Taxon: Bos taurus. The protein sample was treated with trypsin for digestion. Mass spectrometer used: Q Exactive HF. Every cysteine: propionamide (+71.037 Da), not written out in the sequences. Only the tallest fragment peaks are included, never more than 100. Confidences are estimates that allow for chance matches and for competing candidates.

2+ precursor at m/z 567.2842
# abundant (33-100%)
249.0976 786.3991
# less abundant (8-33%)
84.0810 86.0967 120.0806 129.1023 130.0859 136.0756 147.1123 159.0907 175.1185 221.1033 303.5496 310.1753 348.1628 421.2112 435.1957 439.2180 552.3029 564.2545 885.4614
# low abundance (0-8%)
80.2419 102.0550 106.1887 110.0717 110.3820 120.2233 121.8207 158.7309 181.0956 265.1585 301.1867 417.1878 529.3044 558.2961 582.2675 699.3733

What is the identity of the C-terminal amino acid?
It is lysine (K).

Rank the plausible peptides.
1. [Gln->pyro-Glu]-QHVSFIEYK	99%

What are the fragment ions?
249.0976 -> b2; 786.3991 -> y6; 221.1033 -> a2; 310.1753 -> y2; 86.0967 -> immonium L/I; 348.1628 -> b3; 136.0756 -> immonium Y; 147.1123 -> y1; 129.1023 -> y1-H2O; 885.4614 -> y7; 120.0806 -> immonium F; 435.1957 -> b4; 439.2180 -> y3; 130.0859 -> y1-NH3; 421.2112 -> y3-H2O; 564.2545 -> b5-H2O; 84.0810 -> immonium K-NH3; 552.3029 -> y4; 417.1878 -> b4-H2O; 110.0717 -> immonium H; 699.3733 -> y5; 102.0550 -> immonium E; 582.2675 -> b5

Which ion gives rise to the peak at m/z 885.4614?
The ion at m/z 885.4614 is y7, corresponding to the last 7 residues (VSFIEYK), charge 1+.

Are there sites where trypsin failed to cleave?
Zero.

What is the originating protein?
Mitochondrial import inner membrane translocase subunit Tim21 (TIMM21, A0AAA9U094), residues 176 to 184.